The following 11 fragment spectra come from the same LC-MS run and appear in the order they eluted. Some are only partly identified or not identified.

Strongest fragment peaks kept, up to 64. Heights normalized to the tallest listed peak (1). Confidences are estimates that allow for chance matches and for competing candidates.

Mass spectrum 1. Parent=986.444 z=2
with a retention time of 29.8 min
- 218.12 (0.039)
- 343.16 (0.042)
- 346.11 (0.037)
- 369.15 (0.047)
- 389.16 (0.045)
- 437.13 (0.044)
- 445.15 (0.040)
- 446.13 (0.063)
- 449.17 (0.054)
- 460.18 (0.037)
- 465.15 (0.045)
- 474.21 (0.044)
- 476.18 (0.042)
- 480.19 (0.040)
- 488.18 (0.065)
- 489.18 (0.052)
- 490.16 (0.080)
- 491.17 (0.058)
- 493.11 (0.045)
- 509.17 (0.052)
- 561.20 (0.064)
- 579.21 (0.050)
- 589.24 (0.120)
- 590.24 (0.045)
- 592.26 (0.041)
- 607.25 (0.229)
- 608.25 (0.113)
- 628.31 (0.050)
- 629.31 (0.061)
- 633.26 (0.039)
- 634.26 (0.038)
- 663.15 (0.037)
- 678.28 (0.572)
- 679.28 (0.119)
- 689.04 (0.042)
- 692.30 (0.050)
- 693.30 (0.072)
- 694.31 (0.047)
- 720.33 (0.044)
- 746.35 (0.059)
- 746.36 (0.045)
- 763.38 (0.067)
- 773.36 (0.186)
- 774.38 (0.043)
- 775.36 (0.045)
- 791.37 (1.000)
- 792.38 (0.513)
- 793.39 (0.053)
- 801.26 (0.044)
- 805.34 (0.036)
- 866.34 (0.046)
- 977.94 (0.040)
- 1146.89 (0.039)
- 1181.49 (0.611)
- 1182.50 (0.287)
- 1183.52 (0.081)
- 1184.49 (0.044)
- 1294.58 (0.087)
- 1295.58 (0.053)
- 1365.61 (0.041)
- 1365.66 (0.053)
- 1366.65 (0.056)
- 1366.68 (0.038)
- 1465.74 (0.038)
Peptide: GYDTAVALPASGDDEEYAK (prob. 0.90)
Chemical formula: C85H126N20O34; Calculated mass: 1970.8745 Da; Protein: Oxygen-evolving enhancer protein 1, chloroplastic (PSBO, P46483); Protein positions: 257-275
Peaks accounted for:
b8 791.37
y11 1181.49
b7 678.28
b8 isotope 792.38
y11 isotope 1182.50
b6 607.25
b8-H2O 773.36
b6-H2O 589.24
b7 isotope 679.28
b6 isotope 608.25
y12 1294.58
b5-H2O 490.16
a8 763.38
y13 isotope 1366.65
y12 isotope 1295.58
y13 1365.66
a6 579.21
b4 437.13
a5 480.19
y2 218.12

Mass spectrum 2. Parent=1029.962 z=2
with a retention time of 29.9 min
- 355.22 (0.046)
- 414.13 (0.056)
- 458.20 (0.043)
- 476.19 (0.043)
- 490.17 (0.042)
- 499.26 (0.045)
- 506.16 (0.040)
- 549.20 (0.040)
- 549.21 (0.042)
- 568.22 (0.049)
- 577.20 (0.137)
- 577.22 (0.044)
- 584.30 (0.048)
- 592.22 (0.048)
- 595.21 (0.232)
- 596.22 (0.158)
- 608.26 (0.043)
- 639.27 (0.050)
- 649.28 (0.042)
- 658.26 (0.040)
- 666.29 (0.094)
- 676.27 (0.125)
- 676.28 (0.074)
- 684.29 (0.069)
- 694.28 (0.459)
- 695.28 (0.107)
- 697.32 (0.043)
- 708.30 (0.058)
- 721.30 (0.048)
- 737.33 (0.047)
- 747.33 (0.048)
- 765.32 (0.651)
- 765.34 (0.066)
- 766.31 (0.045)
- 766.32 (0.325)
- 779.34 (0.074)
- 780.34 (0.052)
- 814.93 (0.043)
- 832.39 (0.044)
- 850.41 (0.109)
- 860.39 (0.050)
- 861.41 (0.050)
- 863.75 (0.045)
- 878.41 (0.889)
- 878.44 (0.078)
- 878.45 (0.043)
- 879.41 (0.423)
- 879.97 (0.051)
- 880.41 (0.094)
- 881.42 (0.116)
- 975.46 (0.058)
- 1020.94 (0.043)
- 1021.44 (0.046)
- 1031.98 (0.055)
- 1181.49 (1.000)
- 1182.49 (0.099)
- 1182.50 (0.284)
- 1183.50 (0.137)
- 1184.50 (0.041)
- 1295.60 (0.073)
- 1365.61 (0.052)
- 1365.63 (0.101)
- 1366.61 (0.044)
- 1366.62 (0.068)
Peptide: SGYDTAVALPASGDDEEYAK (prob. 0.90)
Chemical formula: C88H131N21O36; Calculated mass: 2057.9066 Da; Protein: Oxygen-evolving enhancer protein 1, chloroplastic (PSBO, P46483); Protein positions: 256-275
Peaks accounted for:
y11 1181.49
b9 878.41
b8 765.32
b7 694.28
b6 595.21
b6-H2O 577.20
b7-H2O 676.27
a9 850.41
b7 isotope 695.28
y13 1365.63
y11 isotope 1182.49
a7 666.29
b10 975.46
b9-H2O 860.39
y5 639.27
b8-H2O 747.33
y13 isotope 1366.61
parent-H2O(2+) 1020.94
b5-H2O 506.16

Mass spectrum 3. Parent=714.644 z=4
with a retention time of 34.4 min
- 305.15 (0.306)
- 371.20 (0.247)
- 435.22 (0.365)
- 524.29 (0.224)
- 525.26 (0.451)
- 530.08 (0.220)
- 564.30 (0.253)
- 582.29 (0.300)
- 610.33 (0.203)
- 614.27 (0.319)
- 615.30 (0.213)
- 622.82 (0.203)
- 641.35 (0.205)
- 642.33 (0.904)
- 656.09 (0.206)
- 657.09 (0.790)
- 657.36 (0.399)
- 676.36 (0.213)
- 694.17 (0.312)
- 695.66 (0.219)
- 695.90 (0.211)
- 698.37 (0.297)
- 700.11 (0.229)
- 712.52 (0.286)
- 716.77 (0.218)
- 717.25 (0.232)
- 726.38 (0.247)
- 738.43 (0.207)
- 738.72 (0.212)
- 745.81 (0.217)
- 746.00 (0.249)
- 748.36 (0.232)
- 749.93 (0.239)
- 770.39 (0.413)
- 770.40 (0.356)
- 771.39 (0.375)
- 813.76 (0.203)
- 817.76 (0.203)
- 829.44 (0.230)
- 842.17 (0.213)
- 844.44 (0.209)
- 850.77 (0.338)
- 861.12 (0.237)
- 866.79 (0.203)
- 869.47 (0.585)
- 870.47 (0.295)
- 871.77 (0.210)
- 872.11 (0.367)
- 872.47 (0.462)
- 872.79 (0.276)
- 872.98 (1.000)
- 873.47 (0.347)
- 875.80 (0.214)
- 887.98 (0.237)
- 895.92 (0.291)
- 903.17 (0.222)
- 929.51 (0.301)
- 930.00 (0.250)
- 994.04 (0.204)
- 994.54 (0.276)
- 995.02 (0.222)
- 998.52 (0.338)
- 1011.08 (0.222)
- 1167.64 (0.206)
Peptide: LQEIKN[+0.9840]GRLAMTAM[+15.9949]LGLEVQSHITGK (prob. 0.80)
Peaks accounted for:
b16(2+) 872.98
y6 642.33
y8 869.47
y7 770.39
y24(3+) 872.11
y8(2+) 435.22
y9 998.52
y3 305.15
b17(2+) 929.51
b16(3+) 582.29
y8 isotope 870.47
b3 371.20
y23(3+) 829.44
b15(2+) 844.44
y12(2+) 641.35
b18(2+) 994.04

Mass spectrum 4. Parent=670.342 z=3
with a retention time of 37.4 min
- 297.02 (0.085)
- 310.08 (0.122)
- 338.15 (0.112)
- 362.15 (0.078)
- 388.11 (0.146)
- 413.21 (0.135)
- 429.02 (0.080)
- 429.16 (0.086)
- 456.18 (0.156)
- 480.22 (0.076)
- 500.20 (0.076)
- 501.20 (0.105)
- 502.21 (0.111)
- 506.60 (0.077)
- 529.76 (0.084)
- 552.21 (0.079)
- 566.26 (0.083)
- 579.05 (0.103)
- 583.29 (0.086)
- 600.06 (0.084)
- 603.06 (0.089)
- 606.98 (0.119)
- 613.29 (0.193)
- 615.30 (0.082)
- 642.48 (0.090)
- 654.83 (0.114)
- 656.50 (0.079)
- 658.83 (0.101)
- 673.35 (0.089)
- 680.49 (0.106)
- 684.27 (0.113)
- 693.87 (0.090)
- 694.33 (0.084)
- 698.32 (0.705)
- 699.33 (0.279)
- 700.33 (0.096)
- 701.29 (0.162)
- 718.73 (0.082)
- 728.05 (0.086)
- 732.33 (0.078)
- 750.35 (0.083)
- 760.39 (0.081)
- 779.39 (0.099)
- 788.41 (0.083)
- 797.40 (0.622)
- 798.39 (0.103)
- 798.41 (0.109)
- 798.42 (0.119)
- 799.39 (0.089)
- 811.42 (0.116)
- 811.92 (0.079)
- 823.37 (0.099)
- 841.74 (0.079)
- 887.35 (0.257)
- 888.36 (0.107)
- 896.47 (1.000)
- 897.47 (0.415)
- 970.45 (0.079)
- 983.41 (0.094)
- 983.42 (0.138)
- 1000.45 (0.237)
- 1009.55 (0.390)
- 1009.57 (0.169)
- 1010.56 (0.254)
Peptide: SDANLAEADIIVVN[+0.9840]GHEIK (prob. 0.95)
Chemical formula: C86H141N23O32; Calculated mass: 2008.0113 Da; Protein: Glyceraldehyde-3-phosphate dehydrogenase (gapC, Q43311); Protein positions: 69-87
Peaks accounted for:
y8 896.47
y6 698.32
y7 797.40
y8 isotope 897.47
y9 1009.55
y6 isotope 699.33
b9 887.35
b10 1000.45
b7 701.29
b4 388.11
b12(2+) 606.98
y12(2+) 654.83
b7-NH3 684.27
b9 isotope 888.36
b5 501.20
y7 isotope 798.39
y7-H2O 779.39
y5 583.29
y5-NH3 566.26
b13(2+) 656.50
y15(2+) 811.92
y13(3+) 480.22

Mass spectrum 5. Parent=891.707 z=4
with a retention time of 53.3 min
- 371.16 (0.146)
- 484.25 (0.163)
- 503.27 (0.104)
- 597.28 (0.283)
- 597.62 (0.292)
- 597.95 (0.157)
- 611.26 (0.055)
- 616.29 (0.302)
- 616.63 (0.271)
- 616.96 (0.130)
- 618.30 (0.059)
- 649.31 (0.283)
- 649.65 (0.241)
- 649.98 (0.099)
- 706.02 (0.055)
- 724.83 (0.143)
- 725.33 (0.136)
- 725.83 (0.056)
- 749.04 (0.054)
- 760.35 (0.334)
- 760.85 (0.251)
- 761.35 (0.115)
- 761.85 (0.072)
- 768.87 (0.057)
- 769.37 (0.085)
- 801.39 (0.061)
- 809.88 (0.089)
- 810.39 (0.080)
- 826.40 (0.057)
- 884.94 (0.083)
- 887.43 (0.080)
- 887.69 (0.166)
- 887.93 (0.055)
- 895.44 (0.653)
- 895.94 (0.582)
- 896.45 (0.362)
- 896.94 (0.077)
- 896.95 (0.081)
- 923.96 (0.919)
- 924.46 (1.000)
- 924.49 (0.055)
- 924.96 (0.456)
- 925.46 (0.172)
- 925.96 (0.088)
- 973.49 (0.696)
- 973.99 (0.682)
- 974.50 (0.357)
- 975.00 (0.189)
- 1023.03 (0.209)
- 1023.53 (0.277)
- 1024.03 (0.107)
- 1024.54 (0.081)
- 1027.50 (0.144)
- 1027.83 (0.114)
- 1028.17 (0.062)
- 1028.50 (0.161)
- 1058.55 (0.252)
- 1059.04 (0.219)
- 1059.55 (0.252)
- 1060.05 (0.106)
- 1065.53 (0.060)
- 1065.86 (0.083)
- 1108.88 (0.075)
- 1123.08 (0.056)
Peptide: VRLLDGLQNILPANTN[+0.9840]GWLQDC[+57.0215]M[+15.9949]STLLEAYK (prob. 0.55) or VRLLDGLQNILPANTNGWLQDC[+57.0215]M[+15.9949]STLLEAYK isolated at M+1 (prob. 0.20) or VRLLDGLQNILPAN[+0.9840]TNGWLQDC[+57.0215]M[+15.9949]STLLEAYK (prob. 0.10)
Peaks accounted for, assuming the first:
y8 924.46
y16(2+) 973.49
b8 895.44
b17(2+) 895.94
y10(2+) 616.29
b5 597.62
b15(2+) 810.39

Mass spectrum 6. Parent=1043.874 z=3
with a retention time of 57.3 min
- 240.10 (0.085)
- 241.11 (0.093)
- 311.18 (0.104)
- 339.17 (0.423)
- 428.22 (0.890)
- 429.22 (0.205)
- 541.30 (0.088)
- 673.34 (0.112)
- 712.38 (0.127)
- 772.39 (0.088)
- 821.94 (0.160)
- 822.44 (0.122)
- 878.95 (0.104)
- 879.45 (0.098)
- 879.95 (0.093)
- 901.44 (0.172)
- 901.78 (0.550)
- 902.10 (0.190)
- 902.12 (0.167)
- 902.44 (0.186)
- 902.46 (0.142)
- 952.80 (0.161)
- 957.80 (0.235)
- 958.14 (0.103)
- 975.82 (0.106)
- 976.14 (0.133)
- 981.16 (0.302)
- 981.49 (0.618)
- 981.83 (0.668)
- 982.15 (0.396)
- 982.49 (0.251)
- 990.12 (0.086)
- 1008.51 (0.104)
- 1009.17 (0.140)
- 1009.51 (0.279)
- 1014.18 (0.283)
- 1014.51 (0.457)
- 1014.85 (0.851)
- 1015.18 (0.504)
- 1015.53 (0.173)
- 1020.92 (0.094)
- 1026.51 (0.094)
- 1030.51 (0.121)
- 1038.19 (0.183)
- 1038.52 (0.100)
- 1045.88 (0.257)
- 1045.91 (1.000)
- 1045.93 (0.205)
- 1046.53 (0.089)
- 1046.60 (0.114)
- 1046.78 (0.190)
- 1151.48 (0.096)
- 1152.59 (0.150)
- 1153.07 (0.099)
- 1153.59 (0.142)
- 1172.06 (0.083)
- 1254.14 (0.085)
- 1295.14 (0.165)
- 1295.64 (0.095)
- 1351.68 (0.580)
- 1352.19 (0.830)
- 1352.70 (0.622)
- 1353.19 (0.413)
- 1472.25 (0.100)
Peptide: not identified

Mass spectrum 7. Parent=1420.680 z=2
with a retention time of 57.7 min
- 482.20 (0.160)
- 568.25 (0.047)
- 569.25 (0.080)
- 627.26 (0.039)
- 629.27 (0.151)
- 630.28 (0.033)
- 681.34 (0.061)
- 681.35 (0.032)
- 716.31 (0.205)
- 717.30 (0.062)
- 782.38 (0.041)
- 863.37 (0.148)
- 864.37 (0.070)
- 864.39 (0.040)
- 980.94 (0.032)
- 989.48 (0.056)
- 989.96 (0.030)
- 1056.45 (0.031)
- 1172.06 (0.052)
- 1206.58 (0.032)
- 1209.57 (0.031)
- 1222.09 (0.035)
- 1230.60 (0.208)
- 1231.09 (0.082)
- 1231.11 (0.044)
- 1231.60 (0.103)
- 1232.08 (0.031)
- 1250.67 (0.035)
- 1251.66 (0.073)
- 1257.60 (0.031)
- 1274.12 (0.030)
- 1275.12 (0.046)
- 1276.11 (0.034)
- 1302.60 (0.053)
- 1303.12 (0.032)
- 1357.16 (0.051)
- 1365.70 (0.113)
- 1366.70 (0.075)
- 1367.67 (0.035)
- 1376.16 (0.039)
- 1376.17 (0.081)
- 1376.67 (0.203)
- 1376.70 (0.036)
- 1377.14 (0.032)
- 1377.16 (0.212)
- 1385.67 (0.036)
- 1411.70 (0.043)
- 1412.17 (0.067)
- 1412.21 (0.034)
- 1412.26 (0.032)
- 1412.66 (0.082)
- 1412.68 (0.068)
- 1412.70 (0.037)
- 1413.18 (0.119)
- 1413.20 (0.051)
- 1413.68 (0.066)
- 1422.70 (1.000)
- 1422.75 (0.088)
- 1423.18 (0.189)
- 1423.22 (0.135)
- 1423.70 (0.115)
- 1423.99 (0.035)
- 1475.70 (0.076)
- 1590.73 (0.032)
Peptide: AGPVENLTFHLADPSSNNIFSFTSGFA (prob. 0.99)
Chemical formula: C129H186N32O41; Calculated mass: 2839.3453 Da
Peaks accounted for:
b23(2+) 1230.60
y7 716.31
y5 482.20
y6 629.27
y8 863.37
b13 1365.70
parent-NH3(2+) 1412.66
b26(2+) or y26-H2O(2+) 1376.17
y14 1475.70
b13 isotope 1366.70
y8 isotope 864.37
y7 isotope 717.30
b7 681.34
b6 568.25
parent-H2O(2+) 1411.70
b8 782.38
b12 1250.67
y6 isotope 630.28
y15 1590.73

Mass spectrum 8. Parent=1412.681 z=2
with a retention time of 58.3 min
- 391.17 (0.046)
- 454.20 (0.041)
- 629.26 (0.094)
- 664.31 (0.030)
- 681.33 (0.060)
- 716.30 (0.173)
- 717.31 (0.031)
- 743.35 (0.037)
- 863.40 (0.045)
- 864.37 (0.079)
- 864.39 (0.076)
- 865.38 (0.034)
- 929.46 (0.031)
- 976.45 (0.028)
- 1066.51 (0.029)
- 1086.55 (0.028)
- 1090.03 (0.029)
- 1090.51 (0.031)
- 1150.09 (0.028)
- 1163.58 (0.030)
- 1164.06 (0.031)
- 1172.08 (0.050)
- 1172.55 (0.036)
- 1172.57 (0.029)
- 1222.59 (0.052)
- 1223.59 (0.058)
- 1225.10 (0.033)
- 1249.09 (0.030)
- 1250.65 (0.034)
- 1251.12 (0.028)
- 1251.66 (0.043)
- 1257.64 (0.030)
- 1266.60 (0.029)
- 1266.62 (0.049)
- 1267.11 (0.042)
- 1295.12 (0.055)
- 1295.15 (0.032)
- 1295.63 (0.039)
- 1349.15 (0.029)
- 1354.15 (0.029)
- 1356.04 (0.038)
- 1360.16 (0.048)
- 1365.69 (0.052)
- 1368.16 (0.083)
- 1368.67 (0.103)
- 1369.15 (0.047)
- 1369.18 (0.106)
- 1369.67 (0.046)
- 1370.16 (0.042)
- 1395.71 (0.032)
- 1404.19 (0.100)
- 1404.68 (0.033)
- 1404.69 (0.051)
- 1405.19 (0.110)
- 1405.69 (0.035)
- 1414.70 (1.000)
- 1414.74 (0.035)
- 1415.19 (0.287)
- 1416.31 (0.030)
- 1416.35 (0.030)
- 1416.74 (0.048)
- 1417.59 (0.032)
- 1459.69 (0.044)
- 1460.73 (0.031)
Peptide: AGPVENLTFHLADPSANNIFSFTSGFA (prob. 0.99)
Chemical formula: C129H186N32O40; Calculated mass: 2823.3504 Da
Peaks accounted for:
y7 716.30
y6 629.26
b26(2+) or y26-H2O(2+) 1368.16
b7 681.33
a12 1222.59
b13 1365.69
y8 863.40
y14 1459.69
b5 454.20
b12 1250.65
y14 isotope 1460.73
y7 isotope 717.31
y10 1090.51
b9 929.46
b7-NH3 664.31
b10 1066.51
y9 976.45

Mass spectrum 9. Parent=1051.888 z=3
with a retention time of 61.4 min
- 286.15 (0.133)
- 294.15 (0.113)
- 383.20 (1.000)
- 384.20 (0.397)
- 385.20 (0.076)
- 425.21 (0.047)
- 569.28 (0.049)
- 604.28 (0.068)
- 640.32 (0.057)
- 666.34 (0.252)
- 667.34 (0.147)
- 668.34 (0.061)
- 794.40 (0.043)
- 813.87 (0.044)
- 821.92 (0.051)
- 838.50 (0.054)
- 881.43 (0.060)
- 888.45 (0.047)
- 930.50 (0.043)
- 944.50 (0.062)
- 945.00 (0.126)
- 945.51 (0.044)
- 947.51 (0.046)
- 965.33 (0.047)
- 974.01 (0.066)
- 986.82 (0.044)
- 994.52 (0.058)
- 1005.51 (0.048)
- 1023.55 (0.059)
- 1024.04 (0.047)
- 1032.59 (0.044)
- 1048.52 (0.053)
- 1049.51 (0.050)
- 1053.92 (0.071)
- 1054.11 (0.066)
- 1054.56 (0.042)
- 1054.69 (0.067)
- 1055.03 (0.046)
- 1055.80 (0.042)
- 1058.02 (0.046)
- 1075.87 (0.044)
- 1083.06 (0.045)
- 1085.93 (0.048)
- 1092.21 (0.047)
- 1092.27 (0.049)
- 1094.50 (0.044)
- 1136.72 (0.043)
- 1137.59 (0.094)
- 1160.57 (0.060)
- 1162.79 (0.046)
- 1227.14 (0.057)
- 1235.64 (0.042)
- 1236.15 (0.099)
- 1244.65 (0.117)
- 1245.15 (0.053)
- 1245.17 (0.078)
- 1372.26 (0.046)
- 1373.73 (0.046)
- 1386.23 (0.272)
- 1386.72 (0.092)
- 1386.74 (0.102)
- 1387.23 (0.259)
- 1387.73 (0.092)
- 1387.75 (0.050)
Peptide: SPITNLIDHLSSPLTANIGTNLSQPWPPVA (prob. 0.90)
Chemical formula: C142H225N37O44; Calculated mass: 3152.6506 Da; Protein: Chloroplast light-harvesting complex I protein (Lhca4, A8HPC1); Protein positions: 612-641
Peaks accounted for:
y4 383.20
b26(2+) 1386.23
y6 666.34
y3 286.15
b18(2+) 945.00
b24(2+) 1244.65
b24-NH3(2+) or b24-H2O(2+) 1236.15
b22(2+) 1137.59
y8 881.43
b20(2+) 1023.55
y9 994.52
y5 569.28
y7 794.40

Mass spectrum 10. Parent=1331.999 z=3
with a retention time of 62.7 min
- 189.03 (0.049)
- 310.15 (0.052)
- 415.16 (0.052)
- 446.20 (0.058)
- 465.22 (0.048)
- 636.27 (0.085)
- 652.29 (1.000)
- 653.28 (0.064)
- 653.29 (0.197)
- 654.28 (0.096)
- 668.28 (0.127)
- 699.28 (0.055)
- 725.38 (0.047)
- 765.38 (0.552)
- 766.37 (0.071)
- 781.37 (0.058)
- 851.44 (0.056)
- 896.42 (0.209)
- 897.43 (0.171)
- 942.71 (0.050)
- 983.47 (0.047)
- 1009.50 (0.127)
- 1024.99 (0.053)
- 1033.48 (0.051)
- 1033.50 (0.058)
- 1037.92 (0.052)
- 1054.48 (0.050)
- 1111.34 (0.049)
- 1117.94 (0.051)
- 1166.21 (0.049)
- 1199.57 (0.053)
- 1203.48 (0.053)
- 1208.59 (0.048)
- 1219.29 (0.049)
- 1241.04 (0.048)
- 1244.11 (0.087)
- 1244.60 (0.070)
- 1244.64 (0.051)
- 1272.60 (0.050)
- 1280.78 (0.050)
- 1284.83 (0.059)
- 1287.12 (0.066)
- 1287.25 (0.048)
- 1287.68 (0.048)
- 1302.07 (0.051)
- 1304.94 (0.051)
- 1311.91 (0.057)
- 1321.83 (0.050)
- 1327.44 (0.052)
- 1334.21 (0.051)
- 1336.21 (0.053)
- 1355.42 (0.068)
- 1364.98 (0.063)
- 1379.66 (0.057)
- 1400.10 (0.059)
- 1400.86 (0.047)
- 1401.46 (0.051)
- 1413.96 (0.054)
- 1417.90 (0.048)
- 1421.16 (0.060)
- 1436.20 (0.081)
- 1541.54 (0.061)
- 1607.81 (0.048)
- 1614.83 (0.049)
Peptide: EM[+15.9949]QSEAGAAGALHGALAAGAIATTFTASQGLLLMIPNMYK isolated at M+1 (prob. 0.75)
Peaks accounted for:
y5 652.29
y6 765.38
y7 896.42
y8 1009.50
b31(2+) 1436.20
y6 isotope 766.37
b28(2+) 1287.12
y5 isotope 653.28
b23(2+) 1033.50
b15(2+) 699.28
y2 310.15
y26(2+) 1334.21
b34(2+) 1614.83

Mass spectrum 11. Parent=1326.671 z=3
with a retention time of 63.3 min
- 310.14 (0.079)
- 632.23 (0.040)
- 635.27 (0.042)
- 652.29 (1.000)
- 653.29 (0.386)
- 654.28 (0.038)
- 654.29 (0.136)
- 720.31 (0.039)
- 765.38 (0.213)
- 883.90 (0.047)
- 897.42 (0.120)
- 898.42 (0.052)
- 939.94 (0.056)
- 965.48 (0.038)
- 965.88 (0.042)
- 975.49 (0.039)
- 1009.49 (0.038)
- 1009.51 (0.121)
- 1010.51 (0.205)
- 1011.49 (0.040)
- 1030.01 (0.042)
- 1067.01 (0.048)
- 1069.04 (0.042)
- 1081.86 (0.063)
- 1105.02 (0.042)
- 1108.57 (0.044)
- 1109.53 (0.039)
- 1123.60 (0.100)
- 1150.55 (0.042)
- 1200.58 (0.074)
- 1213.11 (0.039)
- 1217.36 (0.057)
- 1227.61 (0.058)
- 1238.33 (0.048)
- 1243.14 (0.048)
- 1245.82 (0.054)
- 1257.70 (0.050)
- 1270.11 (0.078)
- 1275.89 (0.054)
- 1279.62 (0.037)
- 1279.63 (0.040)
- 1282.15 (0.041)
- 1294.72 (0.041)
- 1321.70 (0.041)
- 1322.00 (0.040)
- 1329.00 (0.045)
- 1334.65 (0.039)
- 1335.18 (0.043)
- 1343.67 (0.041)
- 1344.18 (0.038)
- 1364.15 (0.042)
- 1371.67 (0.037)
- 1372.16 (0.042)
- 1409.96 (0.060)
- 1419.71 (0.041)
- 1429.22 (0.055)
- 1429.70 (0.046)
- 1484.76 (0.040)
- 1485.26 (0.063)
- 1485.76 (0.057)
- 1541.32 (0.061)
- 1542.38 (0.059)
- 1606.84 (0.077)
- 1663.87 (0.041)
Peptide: EMQ[+0.9840]SEAGAAGALHGALAAGAIATTFTASQGLLLMIPNMYK (prob. 0.15) or EMQSEAGAAGALHGALAAGAIATTFTASQGLLLMIPNMYK isolated at M+1 (prob. 0.10)
Peaks accounted for, assuming the first:
y5 652.29
y5 isotope 653.29
y6 765.38
y8 1009.51
y2 310.14
b26(2+) 1200.58
b32(2+) 1485.26
b21(2+) 939.94
y5-NH3 635.27
b30(2+) 1372.16
b29(2+) 1343.67
b35(2+) 1663.87
b28(2+) 1279.63
b22(2+) 975.49

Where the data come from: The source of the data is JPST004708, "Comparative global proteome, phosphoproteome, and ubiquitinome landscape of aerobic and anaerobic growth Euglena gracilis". Sample species: Euglena gracilis. The sample: strain: NIES-48; material: cells; treatment: anaerobic (sealed, dark, no shaking, 2 days); medium: nitrogen-free modified Cramer-Myers medium pH 3.5; extract: K-epsilon-GG ubiquitin remnant peptide enrichment; method: timsTOF HT, 60 min gradient, DDA. The proteins had been digested by trypsin. Low-resolution MS/MS; allow 0.5 m/z on fragment masses.